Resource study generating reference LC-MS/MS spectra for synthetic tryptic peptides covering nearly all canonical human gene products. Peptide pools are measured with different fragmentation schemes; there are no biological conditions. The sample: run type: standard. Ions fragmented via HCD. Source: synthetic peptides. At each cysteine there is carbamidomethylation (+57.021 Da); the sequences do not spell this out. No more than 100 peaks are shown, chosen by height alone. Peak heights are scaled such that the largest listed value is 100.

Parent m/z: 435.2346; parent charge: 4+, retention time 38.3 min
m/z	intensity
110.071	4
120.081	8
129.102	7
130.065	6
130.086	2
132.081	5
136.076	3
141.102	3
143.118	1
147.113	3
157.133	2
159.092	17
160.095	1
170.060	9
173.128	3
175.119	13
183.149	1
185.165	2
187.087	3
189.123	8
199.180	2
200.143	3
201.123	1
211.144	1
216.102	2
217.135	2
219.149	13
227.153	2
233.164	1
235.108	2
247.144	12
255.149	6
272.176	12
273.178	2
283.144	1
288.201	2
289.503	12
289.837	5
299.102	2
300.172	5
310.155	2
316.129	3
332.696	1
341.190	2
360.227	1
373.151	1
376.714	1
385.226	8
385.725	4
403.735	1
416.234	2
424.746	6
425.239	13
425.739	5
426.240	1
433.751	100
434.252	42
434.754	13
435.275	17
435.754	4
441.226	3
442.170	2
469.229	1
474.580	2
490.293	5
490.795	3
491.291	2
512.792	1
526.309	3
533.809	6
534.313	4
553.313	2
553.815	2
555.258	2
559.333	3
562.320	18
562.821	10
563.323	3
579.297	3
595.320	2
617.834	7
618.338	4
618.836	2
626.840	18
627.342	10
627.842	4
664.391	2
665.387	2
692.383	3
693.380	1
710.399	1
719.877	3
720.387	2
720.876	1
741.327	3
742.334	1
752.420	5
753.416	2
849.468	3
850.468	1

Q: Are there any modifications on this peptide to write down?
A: None.

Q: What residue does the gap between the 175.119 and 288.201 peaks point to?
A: With a residue mass of 113.084, leucine or isoleucine (L/I) matches the gap of 113.082.

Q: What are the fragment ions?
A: 175.119 = y1 +R, 288.201 = y2 +L, 526.309 = y4 +TH, 385.226 = y6^2+ +SR, 289.503 = y7^3+ +P, 490.293 = y8^2+ +L, 533.809 = y9^2+ +S, 562.320 = y10^2+ +G, 626.840 = y11^2+ +E, 719.877 = y12^2+ +W, 300.172 = b2 +WL, 752.420 = y6-17, 376.714 = y6-17^2+, 849.468 = y7-17, 424.746 = y7-18^2+, 425.239 = y7-17^2+, 553.313 = y10-18^2+, 617.834 = y11-18^2+, 272.176 = a2, 173.128 = int(SL-28), 183.149 = int(LP-28), 201.123 = int(SL), 211.144 = int(LP), 316.129 = int(WE), 373.151 = int(WEG), 579.297 = int(PSRTH), 692.383 = int(PSRTHL), 110.071 = Imm-H, 159.092 = Imm-W, 160.095 = Imm-W isotope, 273.178 = a2 isotope, 289.837 = y7^3+ isotope, 385.725 = y6^2+ isotope, 425.739 = y7-17^2+ isotope, 426.240 = y7-17^2+ 2nd isotope, 490.795 = y8^2+ isotope, 534.313 = y9^2+ isotope, 553.815 = y10-18^2+ isotope, 562.821 = y10^2+ isotope, 563.323 = y10^2+ 2nd isotope, 618.338 = y11-18^2+ isotope, 618.836 = y11-18^2+ 2nd isotope, 627.342 = y11^2+ isotope, 627.842 = y11^2+ 2nd isotope, 693.380 = int(PSRTHL) isotope, 850.468 = y7-17 isotope

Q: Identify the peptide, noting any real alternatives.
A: WLWEGSLPSRTHLR (almost certain)

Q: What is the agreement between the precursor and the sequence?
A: We calculate m/z 435.2350, so the error is -1.0 ppm.

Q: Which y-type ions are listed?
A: y1, y2, y4, y6, y7, y8, y9, y10, y11 and y12.

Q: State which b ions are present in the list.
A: b2.